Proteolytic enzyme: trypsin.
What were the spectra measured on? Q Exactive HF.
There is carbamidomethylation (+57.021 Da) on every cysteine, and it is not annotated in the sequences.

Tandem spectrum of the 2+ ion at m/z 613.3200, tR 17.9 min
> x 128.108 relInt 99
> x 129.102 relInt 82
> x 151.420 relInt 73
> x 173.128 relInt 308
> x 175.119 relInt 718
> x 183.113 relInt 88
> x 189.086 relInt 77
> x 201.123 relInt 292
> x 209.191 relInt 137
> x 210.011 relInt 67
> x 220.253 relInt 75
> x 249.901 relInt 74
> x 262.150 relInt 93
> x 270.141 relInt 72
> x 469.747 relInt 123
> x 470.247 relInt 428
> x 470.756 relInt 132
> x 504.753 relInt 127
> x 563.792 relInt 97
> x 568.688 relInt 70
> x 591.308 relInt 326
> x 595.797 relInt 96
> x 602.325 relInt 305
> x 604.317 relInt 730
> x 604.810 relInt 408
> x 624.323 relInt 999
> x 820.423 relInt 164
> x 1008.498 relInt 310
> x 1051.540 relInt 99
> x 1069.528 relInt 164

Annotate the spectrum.
| m/z | ion |
|---|---|
| 173.128 | a2 |
| 175.119 | y1 |
| 183.113 | b2-H2O |
| 189.086 | TS internal |
| 201.123 | b2 |
| 262.150 | y2 |
| 270.141 | b3-H2O |
| 469.747 | y9 2+ |
| 470.247 | y4 |
| 504.753 | y10-NH3 2+ |
| 563.792 | y11 2+ |
| 602.325 | b6 |
| 604.317 | parent-H2O 2+ |
| 604.810 | parent-NH3 2+ |
| 624.323 | y6 |
| 820.423 | y8-NH3 |
| 1008.498 | y10-NH3 |
| 1051.540 | b11 |

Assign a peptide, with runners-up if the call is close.
VTSTGRPGHASR
Confidence: 90%
Runners-up: none close

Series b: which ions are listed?
b2, b6 and b11.

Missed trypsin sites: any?
Missed cleavages: none.

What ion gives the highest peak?
Peak m/z 624.323 -> y6: the last 6 residues (PGHASR), charge 1+.

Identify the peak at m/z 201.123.
Peak m/z 201.123 -> b2: the first 2 residues (VT), charge 1+.